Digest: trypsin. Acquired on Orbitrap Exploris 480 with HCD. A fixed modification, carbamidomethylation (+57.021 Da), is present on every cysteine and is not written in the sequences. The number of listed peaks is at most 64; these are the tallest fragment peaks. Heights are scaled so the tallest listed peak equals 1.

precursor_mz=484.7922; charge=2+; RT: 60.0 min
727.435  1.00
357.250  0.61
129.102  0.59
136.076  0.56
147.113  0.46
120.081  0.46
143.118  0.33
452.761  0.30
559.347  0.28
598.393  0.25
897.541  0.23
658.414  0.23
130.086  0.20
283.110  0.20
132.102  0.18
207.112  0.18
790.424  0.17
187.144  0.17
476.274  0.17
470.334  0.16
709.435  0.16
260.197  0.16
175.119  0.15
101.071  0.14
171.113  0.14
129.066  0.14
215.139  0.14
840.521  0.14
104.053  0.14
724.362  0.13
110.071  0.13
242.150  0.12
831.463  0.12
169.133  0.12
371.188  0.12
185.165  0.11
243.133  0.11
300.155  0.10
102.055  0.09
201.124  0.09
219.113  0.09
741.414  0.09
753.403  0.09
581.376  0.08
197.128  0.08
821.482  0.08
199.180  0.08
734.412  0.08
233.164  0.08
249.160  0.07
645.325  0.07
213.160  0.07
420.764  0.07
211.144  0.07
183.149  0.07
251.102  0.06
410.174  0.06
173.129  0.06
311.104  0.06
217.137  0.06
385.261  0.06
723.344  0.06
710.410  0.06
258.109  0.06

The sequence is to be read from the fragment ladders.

Charge 2+ and m/z 484.7922 put the neutral mass of the precursor at 967.570 Da.

y series, read from the C-terminus, beginning at water plus a proton (19.018):
y1 147.113: +128.095 = K
y2 260.197: +113.084 = L/I
y3 357.250: +97.053 = P
y4 470.334: +113.084 = L/I
y5 598.393: +128.059 = Q
y6 727.435: +129.042 = E
y7 840.521: +113.086 = L/I
y8 897.541: +57.020 = G
Difference between MH+ and the last y ion: 71.04 = A

The b ladder begins at 1.007 (a proton) and is read from the N-terminus:
b 129.066: +128.059 = a gap that fits Q, or A + G (order open)
b 242.150: +113.084 = L/I

The matched sequence, AGIEQLPLK, has a theoretical mass of 967.570 Da. The masses do not tell L from I, so that choice is not read from the ladders.

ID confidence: high, 99%
Annotated peaks: a2 = 101.071, immonium E = 102.055, b2 = 129.066, y1-H2O = 129.102, y1-NH3 = 130.086, y1 = 147.113, b3 = 242.150, y2 = 260.197, internal GIE = 300.155, y3 = 357.250, y7++ = 420.764, y4 = 470.334, prec-NH3++ = 476.274, y5 = 598.393, y6-NH3 = 710.410, y6 = 727.435, y7 = 840.521, y8 = 897.541